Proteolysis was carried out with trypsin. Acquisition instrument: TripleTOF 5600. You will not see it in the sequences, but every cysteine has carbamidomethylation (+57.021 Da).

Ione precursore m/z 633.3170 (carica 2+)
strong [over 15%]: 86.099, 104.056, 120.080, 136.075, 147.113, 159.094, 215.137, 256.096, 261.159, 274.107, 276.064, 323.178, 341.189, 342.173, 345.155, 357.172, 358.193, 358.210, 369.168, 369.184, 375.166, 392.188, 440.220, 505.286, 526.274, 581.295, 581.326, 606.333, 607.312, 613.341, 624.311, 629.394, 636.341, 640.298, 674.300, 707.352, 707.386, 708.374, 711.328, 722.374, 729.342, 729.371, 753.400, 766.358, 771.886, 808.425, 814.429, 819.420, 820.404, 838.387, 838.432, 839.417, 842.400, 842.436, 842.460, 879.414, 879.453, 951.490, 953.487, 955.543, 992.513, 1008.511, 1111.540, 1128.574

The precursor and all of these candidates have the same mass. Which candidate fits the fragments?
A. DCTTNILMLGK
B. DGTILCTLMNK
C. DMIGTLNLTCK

Choice B, DGTILCTLMNK. The number of matched b and y ions is 2 for A, 9 for B and 1 for C.

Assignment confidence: 0.99
Explained peaks: 147.113 y1+, 261.159 y2+, 505.286 y4+, 606.333 y5+, 766.358 y6+, 879.453 y7+, 440.220 y7++, 992.513 y8+, 274.107 b3+, 375.166 y3-NH3+, 256.096 b3-H2O+, 369.184 b4-H2O+, 624.311 p-H2O++, 86.099 Imm-L/I, 104.056 Imm-M